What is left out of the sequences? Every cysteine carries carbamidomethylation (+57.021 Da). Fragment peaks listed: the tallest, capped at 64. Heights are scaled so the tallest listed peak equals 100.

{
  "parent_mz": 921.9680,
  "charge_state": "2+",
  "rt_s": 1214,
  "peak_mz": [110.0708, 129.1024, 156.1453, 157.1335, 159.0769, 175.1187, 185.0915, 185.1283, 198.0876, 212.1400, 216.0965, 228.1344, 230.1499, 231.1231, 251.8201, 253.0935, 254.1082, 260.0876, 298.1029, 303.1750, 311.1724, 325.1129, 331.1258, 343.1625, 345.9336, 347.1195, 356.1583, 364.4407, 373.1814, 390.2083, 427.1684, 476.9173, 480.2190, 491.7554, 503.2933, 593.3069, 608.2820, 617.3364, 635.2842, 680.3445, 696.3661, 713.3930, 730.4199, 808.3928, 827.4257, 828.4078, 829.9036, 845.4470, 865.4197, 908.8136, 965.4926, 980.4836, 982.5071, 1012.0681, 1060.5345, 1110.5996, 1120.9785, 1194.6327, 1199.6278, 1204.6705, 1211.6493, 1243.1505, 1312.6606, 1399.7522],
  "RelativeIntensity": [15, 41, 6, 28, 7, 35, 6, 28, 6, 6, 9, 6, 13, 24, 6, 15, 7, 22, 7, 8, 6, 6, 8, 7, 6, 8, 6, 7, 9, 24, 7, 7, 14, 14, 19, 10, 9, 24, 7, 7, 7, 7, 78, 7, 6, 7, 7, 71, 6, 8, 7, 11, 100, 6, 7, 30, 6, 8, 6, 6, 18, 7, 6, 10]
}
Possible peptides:
#1 LASGDSTTKHDLNLSQR, probability 0.99
Mods: none; Molecular formula: C75H127N25O29; Calculated mass: 1841.9232 Da; Intensity explained: 71%; Residues the ladder does not order: S3-T7
Labelled peaks: 110.07 imm. H, 157.13 a2, 159.08 AS internal, 175.12 y1, 185.13 b2, 198.09 SQ-H2O internal, 212.14 TK-H2O internal, 216.10 SQ internal, 228.13 LN internal, 230.15 TK internal, 253.09 HD internal, 260.09 SGD internal, 303.18 y2, 311.17 b4-H2O, 331.13 ASGD internal, 343.16 DLN internal, 347.12 SGDS internal, 373.18 y3-NH3, 390.21 y3, 480.22 HDLN internal, 491.76 y8++, 503.29 y4, 617.34 y5, 713.39 y6-NH3, 730.42 y6, 829.90 y15++, 845.45 y7, 865.42 y16++, 980.48 b10-H2O, 982.51 y8, 1110.60 y9, 1211.65 y10

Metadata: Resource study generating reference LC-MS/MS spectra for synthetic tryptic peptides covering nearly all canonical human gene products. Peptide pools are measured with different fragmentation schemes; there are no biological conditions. The sample: run type: standard. The technique used to fragment the peptides was HCD. Origin: chemical peptide synthesis.